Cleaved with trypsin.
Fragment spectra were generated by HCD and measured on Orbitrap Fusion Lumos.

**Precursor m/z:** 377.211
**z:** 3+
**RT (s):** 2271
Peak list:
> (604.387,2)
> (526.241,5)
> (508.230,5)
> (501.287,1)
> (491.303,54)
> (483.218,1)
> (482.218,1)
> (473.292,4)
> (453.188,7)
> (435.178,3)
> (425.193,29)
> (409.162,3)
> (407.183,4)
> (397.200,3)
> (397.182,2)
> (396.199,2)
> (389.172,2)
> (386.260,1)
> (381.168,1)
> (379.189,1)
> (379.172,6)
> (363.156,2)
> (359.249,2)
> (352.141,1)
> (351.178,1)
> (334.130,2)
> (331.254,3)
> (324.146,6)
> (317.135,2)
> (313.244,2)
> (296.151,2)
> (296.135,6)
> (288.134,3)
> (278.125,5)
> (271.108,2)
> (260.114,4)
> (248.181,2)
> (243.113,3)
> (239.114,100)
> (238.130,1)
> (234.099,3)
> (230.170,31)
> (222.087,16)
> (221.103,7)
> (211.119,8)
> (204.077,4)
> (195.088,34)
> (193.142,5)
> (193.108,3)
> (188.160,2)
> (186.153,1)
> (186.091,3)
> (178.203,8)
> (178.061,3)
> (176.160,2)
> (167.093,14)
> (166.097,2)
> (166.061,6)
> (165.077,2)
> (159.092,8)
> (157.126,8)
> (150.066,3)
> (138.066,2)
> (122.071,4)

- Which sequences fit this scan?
  THWTLDK(tmt) [probable, 90%]

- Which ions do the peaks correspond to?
  491.30 = y2, 604.39 = y3, 239.11 = b2, 425.19 = b3, 526.24 = b4, 359.25 = y1-NH3, 473.29 = y2-H2O, 221.10 = b2-H2O, 407.18 = b3-H2O, 508.23 = b4-H2O, 211.12 = a2, 397.20 = a3, 288.13 = internal-WT, 296.15 = internal-HW-CO, 324.15 = internal-HW, 159.09 = imm W, 230.17 = tag ion

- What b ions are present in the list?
  b2, b3 and b4.

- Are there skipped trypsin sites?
  No.